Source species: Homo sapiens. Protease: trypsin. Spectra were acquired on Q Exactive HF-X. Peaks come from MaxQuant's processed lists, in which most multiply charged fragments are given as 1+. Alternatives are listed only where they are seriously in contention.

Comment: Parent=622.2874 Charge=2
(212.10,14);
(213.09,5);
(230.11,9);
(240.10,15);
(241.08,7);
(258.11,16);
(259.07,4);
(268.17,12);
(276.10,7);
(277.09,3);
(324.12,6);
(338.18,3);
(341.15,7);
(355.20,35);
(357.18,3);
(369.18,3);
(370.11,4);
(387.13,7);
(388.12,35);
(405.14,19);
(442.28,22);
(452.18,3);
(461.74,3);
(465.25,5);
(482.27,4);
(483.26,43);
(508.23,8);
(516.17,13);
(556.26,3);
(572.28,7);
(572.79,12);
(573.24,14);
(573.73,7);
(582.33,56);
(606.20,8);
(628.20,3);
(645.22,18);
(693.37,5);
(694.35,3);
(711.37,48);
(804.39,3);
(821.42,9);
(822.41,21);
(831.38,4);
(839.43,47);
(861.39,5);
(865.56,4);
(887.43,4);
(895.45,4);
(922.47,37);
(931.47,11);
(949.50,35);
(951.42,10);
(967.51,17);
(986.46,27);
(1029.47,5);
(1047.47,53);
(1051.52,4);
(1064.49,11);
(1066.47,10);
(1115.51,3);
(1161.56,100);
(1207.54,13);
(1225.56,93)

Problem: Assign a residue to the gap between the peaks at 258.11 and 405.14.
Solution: The residue mass of methionine (M) with oxidation is 147.04, which matches the gap of 147.03.

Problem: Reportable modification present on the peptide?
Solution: Yes. To be listed: oxidation on M3 and a heavy SILAC label on R10.

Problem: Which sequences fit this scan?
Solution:
1. QEM[Oxidation]QEVQSSR[Label:13C(6)] - confident, 99%

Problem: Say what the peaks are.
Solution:
230.11,a2
240.10,b2-18
241.08,b2-17
258.11,b2
259.07,int EM[Oxidation]-18
268.17,y2
276.10,int M[Oxidation]Q
277.09,int EM[Oxidation]
338.18,y3-17
341.15,b3-64
355.20,y3
357.18,int QEV
387.13,b3-18
388.12,b3-17
405.14,b3
465.25,y4-18
483.26,y4
516.17,b4-17
582.33,y5
645.22,b5-17
693.37,y6-18
694.35,y6-17
711.37,y6
821.42,y7-18
822.41,y7-17
839.43,y7
922.47,y8-64
986.46,y8
1115.51,y9

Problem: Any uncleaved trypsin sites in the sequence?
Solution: The peptide contains none.

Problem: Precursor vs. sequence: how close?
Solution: Error in ppm: -0.3 (calculated m/z 622.2876).